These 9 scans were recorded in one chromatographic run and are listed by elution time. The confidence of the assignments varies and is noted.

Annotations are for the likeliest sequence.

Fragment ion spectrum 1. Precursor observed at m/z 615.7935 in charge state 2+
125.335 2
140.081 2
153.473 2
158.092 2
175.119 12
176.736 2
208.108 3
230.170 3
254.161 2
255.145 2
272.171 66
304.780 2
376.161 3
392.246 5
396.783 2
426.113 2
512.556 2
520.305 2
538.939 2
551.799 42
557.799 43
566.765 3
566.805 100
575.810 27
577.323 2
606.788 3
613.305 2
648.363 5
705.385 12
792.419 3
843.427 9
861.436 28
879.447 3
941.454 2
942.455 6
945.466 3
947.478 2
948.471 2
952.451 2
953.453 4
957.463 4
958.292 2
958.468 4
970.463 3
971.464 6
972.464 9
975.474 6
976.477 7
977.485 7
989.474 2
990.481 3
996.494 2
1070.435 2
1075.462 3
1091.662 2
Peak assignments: 158.092 (y1-NH3), 175.119 (y1), 254.161 (y2-H2O), 255.145 (y2-NH3), 272.171 (y2), 392.246 (b1), 520.305 (b2), 566.805 (precursor-H3PO4++), 577.323 (b3), 606.788 (precursor-H2O++), 613.305 (y7-H3PO4), 648.363 (b4), 705.385 (b5), 792.419 (b6), 861.436 (b7-H3PO4)
Candidate: (tmtpro)-SQGAGSS(ph)PR
ID confidence: firm, 99%
PTMs: a TMTpro tag on the N-terminus and phosphorylation on S7
Formula: C40[13C]7H81N14[15N]2O20P
Theoretical neutral mass: 1229.5726 Da
Precursor mass error: -0.1 ppm
Protein match: Zinc finger protein 414 (ZNF414, Q96IQ9)
Taxon: Homo sapiens

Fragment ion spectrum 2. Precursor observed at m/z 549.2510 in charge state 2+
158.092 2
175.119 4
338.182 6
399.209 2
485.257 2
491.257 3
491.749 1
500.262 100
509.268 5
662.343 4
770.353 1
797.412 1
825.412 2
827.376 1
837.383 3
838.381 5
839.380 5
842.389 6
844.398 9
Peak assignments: 158.092 (y1-NH3), 175.119 (y1), 338.182 (y2), 500.262 (precursor-H3PO4++), 662.343 (b5-H3PO4), 825.412 (b6-H3PO4)
Candidate: (tmtpro)-S(ph)SGGSYR
ID confidence: speculative, 35%
Other possibilities: (tmtpro)-SSGGS(ph)YR, speculative, 30%; (tmtpro)-SS(ph)GGSYR, speculative, 20%
The peaks do not settle the modification site.
Protein match: Cold-inducible RNA-binding protein (CIRBP, Q14011)
Taxon: Homo sapiens

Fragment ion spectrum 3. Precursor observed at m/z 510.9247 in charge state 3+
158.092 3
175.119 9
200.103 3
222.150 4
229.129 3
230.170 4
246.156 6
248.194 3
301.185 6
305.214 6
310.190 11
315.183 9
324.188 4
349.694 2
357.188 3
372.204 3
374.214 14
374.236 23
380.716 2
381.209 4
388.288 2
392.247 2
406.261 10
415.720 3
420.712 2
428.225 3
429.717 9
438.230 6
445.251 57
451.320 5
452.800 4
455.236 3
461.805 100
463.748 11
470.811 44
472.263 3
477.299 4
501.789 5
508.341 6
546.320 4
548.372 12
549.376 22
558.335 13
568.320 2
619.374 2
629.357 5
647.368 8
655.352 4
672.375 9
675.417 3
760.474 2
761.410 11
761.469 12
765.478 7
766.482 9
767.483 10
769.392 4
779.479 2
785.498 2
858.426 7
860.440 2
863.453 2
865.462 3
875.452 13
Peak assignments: 158.092 (y1-NH3), 175.119 (y1), 229.129 (y2-NH3), 246.156 (y2), 305.214 (tag ion), 357.188 (y3-NH3), 374.214 (y3), 406.261 (b1), 428.225 (y4-NH3), 445.251 (y4), 477.299 (b2), 546.320 (b3-H3PO4), 558.335 (y5), 647.368 (b4-H3PO4), 655.352 (y6-NH3), 672.375 (y6), 761.410 (b5-H3PO4), 769.392 (y7-NH3), 875.452 (b6-H3PO4)
Candidate: (tmtpro)-TAS(ph)TNNIAQAR
ID confidence: fair, 80%
Other possibilities: (tmtpro)-TAST(ph)NNIAQAR, speculative, 20%
The peaks do not settle the modification site.
Protein match: Guanine nucleotide-binding protein G(I)/G(S)/G(O) subunit gamma-12 (GNG12, Q9UBI6)
Taxon: Homo sapiens

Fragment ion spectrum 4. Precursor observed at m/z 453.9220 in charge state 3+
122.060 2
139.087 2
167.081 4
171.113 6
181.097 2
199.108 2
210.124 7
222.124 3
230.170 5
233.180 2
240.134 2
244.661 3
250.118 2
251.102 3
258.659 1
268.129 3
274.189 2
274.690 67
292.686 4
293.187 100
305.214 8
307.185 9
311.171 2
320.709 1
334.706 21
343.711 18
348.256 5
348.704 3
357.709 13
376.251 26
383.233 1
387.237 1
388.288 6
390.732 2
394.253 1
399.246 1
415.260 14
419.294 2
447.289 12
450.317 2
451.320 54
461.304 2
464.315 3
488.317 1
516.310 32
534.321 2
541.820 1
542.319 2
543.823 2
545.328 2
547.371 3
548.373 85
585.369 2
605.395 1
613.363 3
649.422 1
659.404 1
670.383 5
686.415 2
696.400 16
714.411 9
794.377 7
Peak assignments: 171.113 (internal PT-CO), 181.097 (internal PT-H2O), 199.108 (internal PT), 274.690 (y2++), 305.214 (tag ion), 348.256 (a1), 376.251 (b1), 419.294 (a2), 447.289 (b2), 451.320 (y1), 516.310 (b3-H3PO4), 548.373 (y2), 613.363 (b4-H3PO4), 649.422 (y3), 714.411 (b5-H3PO4), 794.377 (b5-H2O)
Candidate: (tmtpro)-AAS(ph)PTPK(tmtpro)
ID confidence: firm, 99%
PTMs: a TMTpro tag on the N-terminus, phosphorylation on S3 and a TMTpro tag on K7
Formula: C45[13C]14H101N10[15N]4O19P
Theoretical neutral mass: 1358.7456 Da
Precursor mass error: -1.1 ppm
Protein match: Protein bassoon (BSN, Q9UPA5)
Taxon: Homo sapiens

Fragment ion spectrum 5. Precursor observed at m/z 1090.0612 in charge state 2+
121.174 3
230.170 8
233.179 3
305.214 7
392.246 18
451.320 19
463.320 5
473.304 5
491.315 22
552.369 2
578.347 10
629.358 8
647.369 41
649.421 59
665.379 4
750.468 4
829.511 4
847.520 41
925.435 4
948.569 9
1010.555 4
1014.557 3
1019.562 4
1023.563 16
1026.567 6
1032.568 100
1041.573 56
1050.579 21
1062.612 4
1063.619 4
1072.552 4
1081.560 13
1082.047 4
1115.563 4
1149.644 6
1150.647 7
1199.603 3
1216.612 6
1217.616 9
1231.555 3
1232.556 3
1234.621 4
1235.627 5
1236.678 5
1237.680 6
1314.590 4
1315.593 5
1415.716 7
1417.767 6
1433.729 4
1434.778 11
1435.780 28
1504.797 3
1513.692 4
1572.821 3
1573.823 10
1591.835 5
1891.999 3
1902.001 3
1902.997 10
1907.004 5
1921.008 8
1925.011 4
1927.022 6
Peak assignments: 305.214 (tag ion), 392.246 (b1), 451.320 (y1), 463.320 (a2), 473.304 (b2-H2O), 491.315 (b2), 552.369 (y2), 578.347 (b3), 647.369 (b4-H3PO4), 649.421 (y3), 750.468 (y4), 829.511 (y5-H2O), 847.520 (y5), 925.435 (b6-H2O), 948.569 (y6), 1062.612 (y7), 1063.619 (y7 13C), 1149.644 (y8), 1150.647 (y8 13C), 1231.555 (b9), 1232.556 (b9 13C), 1234.621 (b10-H3PO4), 1235.627 (b10-H3PO4 13C), 1236.678 (y9), 1237.680 (y9 13C), 1314.590 (b10-H2O), 1315.593 (b10-H2O 13C), 1434.778 (y11)
Candidate: (tmtpro)-SVSS(ph)PTSSNTPTPTK(tmtpro)
ID confidence: firm, 98%
PTMs: a TMTpro tag on the N-terminus, phosphorylation on S4 and a TMTpro tag on K15
Formula: C77[13C]14H154N19[15N]4O35P
Theoretical neutral mass: 2178.1066 Da
Precursor mass error: +0.6 ppm
Protein match: Cytospin-B (SPECC1, Q5M775)
Taxon: Homo sapiens

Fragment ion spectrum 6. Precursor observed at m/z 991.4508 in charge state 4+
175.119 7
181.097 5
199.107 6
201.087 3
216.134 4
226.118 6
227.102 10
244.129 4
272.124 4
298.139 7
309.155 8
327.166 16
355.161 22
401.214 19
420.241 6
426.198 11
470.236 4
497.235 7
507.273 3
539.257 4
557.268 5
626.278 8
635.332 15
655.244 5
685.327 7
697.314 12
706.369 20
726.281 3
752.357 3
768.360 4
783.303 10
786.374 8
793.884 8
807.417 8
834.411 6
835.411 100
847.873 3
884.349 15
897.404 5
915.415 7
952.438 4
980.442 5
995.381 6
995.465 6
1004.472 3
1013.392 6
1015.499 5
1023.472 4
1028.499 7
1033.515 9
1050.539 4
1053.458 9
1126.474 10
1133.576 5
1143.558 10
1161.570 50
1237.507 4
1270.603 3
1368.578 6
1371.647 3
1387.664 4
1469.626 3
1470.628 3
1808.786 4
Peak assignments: 175.119 (y1), 181.097 (internal PT-H2O), 199.107 (internal PT), 201.087 (internal AE), 226.118 (internal QP), 227.102 (internal EP), 272.124 (internal AAE), 298.139 (internal AEP), 309.155 (internal PTQ-H2O), 327.166 (internal PTQ), 355.161 (internal QPE), 401.214 (y3), 420.241 (b1), 426.198 (internal QAEP), 470.236 (y4-H3PO4), 497.235 (internal PEQAA), 507.273 (b2), 557.268 (y5-H3PO4), 626.278 (internal PEQAAE), 635.332 (b3), 655.244 (y5), 685.327 (y7-H3PO4), 706.369 (b4), 726.281 (y6), 783.303 (y7), 786.374 (y8-H3PO4), 807.417 (a5), 835.411 (b5), 847.873 (y15++), 884.349 (y8), 915.415 (y9-H3PO4), 995.381 (y9-H2O), 1004.472 (y20-H3PO4++), 1013.392 (y9), 1015.499 (b7-H2O), 1028.499 (y10-H3PO4), 1033.515 (b7), 1053.458 (y20++), 1126.474 (y10), 1133.576 (a8), 1143.558 (b8-H2O), 1161.570 (b8), 1237.507 (y11-NH3), 1270.603 (y12-H3PO4), 1368.578 (y12), 1371.647 (y13-H3PO4), 1387.664 (b10), 1469.626 (y13), 1470.628 (y13 13C), 1808.786 (y17)
Candidate: (tmtpro)-DSQAEPTQPEQAAEAPAEGGPQTNQLETGASS(ph)PER
ID confidence: good, 95%
PTMs: a TMTpro tag on the N-terminus and phosphorylation on S32
Formula: C153[13C]7H254N45[15N]2O68P
Theoretical neutral mass: 3961.7775 Da
Precursor mass error: -0.9 ppm
Protein match: Zinc finger and BTB domain-containing protein 20 (ZBTB20, Q9HC78)
Taxon: Homo sapiens

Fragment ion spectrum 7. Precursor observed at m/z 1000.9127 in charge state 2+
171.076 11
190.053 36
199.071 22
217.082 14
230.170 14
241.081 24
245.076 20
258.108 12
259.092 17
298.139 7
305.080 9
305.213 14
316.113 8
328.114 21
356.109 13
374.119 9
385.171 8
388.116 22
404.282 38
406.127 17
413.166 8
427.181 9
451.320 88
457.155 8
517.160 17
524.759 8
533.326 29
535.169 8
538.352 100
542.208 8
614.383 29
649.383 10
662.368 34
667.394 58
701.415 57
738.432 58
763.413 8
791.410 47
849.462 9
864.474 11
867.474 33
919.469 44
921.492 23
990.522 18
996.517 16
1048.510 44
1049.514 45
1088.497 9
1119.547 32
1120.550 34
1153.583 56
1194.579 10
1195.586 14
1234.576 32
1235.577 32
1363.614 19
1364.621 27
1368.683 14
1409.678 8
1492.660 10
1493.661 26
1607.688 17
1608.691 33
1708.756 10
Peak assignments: 190.053 (b1), 241.081 (b2-CH4SO), 305.080 (b2), 305.213 (tag ion), 388.116 (b3-H2O), 406.127 (b3), 451.320 (y1), 517.160 (b4-H2O), 535.169 (b4), 614.383 (y2), 701.415 (y3), 864.474 (y4), 921.492 (y5), 990.522 (y6-H3PO4), 1088.497 (y6), 1153.583 (y7-H3PO4), 1368.683 (y9-H3PO4)
Candidate: (ac)-M(ox)DTESQYS(ph)GYSYK(tmtpro)
ID confidence: firm, 99%
PTMs: acetylation on the N-terminus, oxidation on M1, phosphorylation on S8 and a TMTpro tag on K13
Formula: C77[13C]7H123N16[15N]2O34PS
Theoretical neutral mass: 1999.8083 Da
Precursor mass error: +1.3 ppm
Protein match: Vang-like protein 2 (VANGL2, Q9ULK5)
Taxon: Homo sapiens

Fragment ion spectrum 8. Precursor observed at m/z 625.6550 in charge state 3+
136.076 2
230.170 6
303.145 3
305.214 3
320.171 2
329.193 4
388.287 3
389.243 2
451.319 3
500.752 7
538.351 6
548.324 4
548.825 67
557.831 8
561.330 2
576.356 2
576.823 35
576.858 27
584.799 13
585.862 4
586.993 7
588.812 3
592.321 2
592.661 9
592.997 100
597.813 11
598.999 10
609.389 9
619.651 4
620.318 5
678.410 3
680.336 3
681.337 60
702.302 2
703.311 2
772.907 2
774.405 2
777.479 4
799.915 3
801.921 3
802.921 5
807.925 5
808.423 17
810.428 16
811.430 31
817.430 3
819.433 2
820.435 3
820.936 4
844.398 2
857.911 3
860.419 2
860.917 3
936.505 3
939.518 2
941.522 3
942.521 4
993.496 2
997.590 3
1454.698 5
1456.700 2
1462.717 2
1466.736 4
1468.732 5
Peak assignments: 136.076 (imm Y), 305.214 (tag ion), 320.171 (internal YR), 389.243 (y5-H3PO4++), 451.319 (y1), 500.752 (b6++), 538.351 (y2), 548.825 (y7-H3PO4++), 584.799 (b8-H3PO4++), 588.812 (y7-H2O++), 592.997 (precursor-H3PO4+++), 597.813 (y7++), 609.389 (y3), 619.651 (precursor-H2O+++), 620.318 (b9-H3PO4++), 678.410 (y4-H3PO4), 681.337 (b4), 777.479 (y5-H3PO4), 844.398 (b5)
Candidate: (tmtpro)-SSSDYRVS(ph)ASK(tmtpro)
ID confidence: firm, 99%
PTMs: a TMTpro tag on the N-terminus, phosphorylation on S8 and a TMTpro tag on K11
Formula: C64[13C]14H130N17[15N]4O29P
Theoretical neutral mass: 1873.9432 Da
Precursor mass error: -0.0 ppm
Protein match: Integrin beta-8 (ITGB8, P26012)
Taxon: Homo sapiens

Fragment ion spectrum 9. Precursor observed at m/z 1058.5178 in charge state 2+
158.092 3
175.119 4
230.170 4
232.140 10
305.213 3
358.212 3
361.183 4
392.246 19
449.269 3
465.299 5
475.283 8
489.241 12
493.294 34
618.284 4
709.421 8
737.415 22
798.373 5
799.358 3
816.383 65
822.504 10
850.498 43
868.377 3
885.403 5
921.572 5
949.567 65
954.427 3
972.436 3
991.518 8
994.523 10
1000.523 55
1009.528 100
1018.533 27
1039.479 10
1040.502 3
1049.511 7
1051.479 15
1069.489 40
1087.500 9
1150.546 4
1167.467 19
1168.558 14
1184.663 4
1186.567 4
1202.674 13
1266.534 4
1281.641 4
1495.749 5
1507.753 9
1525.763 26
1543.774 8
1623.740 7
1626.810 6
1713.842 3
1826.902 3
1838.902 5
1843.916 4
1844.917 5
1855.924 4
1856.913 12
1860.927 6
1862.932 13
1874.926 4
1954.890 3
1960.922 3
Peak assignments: 158.092 (y1-NH3), 175.119 (y1), 232.140 (y2), 305.213 (tag ion), 358.212 (internal PFI), 361.183 (y3), 392.246 (b1), 465.299 (a2), 475.283 (b2-H2O), 489.241 (y4), 493.294 (b2), 618.284 (y5), 709.421 (a4), 737.415 (b4), 798.373 (y7-H2O), 799.358 (y7-NH3), 816.383 (y7), 822.504 (a5), 850.498 (b5), 885.403 (y8-H3PO4), 921.572 (a6), 949.567 (b6), 972.436 (y9-H3PO4), 1009.528 (precursor-H3PO4++), 1049.511 (precursor-H2O++), 1069.489 (y10-H3PO4), 1167.467 (y10), 1168.558 (y11-H3PO4), 1202.674 (b9-H3PO4), 1266.534 (y11), 1281.641 (y12-H3PO4), 1525.763 (y14-H3PO4), 1623.740 (y14), 1626.810 (y15-H3PO4)
Candidate: (tmtpro)-STPFIVPSS(ph)PTEQEGR
ID confidence: good, 95%
PTMs: a TMTpro tag on the N-terminus and phosphorylation on S9
Formula: C83[13C]7H144N21[15N]2O33P
Theoretical neutral mass: 2115.0210 Da
Precursor mass error: +0.0 ppm
Protein match: TP53-binding protein 1 (TP53BP1, Q12888)
Taxon: Homo sapiens

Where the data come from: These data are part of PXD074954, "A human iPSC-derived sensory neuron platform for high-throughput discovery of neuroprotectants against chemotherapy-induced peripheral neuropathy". The sample was prepared from Homo sapiens. The study builds a human iPSC-derived sensory neuron model of paclitaxel-induced axon degeneration and screens kinase inhibitors for neuroprotection, identifying STE20 kinases (MAP4K4, MINK1, TNIK) as targets. This dataset holds the 24 high-pH reversed-phase fractions of one TMTpro 18plex phosphoproteome multiplex, in which the compared conditions are mixed within each run. Conditions of this sample: run type: fraction series; extract: Fe-NTA phosphopeptide enrichment; fraction: 10. Digestion: trypsin. The measurements used Orbitrap Ascend as the mass spectrometer and HCD for fragmentation.